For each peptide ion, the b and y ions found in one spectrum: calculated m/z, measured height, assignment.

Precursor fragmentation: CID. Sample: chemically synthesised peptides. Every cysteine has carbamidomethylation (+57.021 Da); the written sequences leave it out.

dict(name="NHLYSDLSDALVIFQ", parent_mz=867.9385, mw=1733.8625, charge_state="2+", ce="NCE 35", mass_to_charge=[294.14,407.23,506.30,528.26,558.75,615.29,619.38,664.83,721.37,730.32,794.90,805.45,810.92,843.40,892.48,930.43,1005.56,1045.46,1116.50,1207.62,1229.58,1328.65,1441.73,1588.80], int=[36.1,27.8,19.4,2.8,5.6,30.6,11.1,86.1,63.9,5.6,50.0,5.6,8.3,11.1,5.6,5.6,2.8,11.1,27.8,2.8,47.2,100.0,91.7,13.9], assignment=["y2","y3","y4","b4","b10++","b5","y5","b12++","b13++","b6","b14++","y7","y14++","b7","y8","b8","y9","b9","b10","y11","b11","b12","b13","b14"])

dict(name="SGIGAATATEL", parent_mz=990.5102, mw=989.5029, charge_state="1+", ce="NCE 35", mass_to_charge=[457.24,534.28,558.29,605.31,629.33,676.35,730.37,733.37,846.46,859.42], int=[6.7,10.0,10.0,6.7,26.7,6.7,30.0,11.7,5.0,100.0], assignment=["b6","y5","b7","y6","b8","y7","b9","y8","y9","b10"])

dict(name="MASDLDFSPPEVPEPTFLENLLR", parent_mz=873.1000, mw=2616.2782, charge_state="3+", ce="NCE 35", mass_to_charge=[288.20,401.29,515.33,518.23,551.82,633.25,644.37,664.86,714.40,757.46,778.92,780.32,827.45,904.53,919.49,964.41,993.02,1005.57,1050.54,1102.63,1107.08,1164.59,1190.50,1208.11,1231.67,1243.63,1289.57,1328.72,1515.67], int=[2.0,2.0,7.0,2.0,49.0,2.0,17.0,100.0,18.0,19.0,2.0,2.0,13.0,17.0,2.0,4.0,3.0,7.0,3.0,64.0,2.0,2.0,6.0,7.0,5.0,2.0,53.0,34.0,15.0], assignment=["y2","y3","y4","b5","y9++","b6","y5","y11++","y12++","y6","y13++","b7","y14++","y7","y16++","b9","y17++","y8","y18++","y9","y19++","y20++","b11","y21++","y10","y22++","b12","y11","b14"])

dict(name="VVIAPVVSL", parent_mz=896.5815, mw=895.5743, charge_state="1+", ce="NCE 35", mass_to_charge=[312.23,318.20,383.27,480.32,514.32,579.39,585.36,678.45,698.44,765.49,797.51], int=[2.0,2.0,10.0,11.0,87.0,42.0,42.0,100.0,18.0,47.0,3.0], assignment=["b3","y3","b4","b5","y5","b6","y6","b7","y7","b8","y8"])

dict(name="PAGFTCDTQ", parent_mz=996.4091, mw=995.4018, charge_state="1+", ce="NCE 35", mass_to_charge=[373.19,474.23,523.18,624.23,634.27,749.29,771.30,828.32,850.34,899.36], int=[4.2,5.2,6.2,20.8,16.7,100.0,6.2,32.3,84.4,7.3], assignment=["b4","b5","y4","y5","b6","b7","y6","y7","b8","y8"])